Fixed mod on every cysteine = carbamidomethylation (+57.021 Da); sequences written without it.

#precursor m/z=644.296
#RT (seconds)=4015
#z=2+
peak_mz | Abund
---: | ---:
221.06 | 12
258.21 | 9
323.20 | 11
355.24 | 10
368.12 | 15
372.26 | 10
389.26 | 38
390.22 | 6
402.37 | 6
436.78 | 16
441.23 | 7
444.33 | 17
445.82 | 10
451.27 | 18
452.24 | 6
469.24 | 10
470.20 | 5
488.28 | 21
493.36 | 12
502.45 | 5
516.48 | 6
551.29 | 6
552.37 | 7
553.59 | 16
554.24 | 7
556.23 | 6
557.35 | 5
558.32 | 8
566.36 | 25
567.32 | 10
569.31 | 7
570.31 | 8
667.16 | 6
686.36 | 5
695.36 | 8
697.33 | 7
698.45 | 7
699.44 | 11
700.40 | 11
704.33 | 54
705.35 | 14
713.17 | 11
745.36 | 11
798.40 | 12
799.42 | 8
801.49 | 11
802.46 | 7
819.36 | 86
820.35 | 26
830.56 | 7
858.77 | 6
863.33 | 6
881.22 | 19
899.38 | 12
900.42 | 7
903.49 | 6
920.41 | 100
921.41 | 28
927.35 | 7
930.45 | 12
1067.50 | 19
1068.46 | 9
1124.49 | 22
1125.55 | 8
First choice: YGFTDESVNQK
Confidence: 99%
Chemical formula: C56H82N14O21
Order not shown by the fragments: N9-K11
Annotated peaks: 920.41 (y8) | 819.36 (y7) | 704.33 (y6) | 389.26 (y3) | 921.41 (y8 13C) | 820.35 (y7 13C) | 1124.49 (y10) | 488.28 (y4) | 1067.50 (y9) | 451.27 (b4-H2O) | 368.12 (b3) | 705.35 (y6 13C) | 221.06 (b2) | 899.38 (b8) | 713.17 (b6) | 469.24 (b4) | 372.26 (y3-NH3) | 1068.46 (y9 13C) | 258.21 (y2-NH3) | 1125.55 (y10 13C) | 558.32 (y5-NH3) | 441.23 (a4) | 900.42 (b8 13C) | 452.24 (b4-H2O 13C) | 390.22 (y3 13C) | 556.23 (a5) | 686.36 (y6-H2O)

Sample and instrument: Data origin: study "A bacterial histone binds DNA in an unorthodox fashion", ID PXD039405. Sample conditions: organism: Bdellovibrio bacteriovorus; material: cells; extract: sucrose gradient top fraction (soluble cytosolic proteins); method: LTQ Orbitrap Velos, CID, 120 min stepped gradient. The digesting enzyme was trypsin. MS2 fragmentation method: CID. The fragment scans are low resolution (about ±0.5 m/z).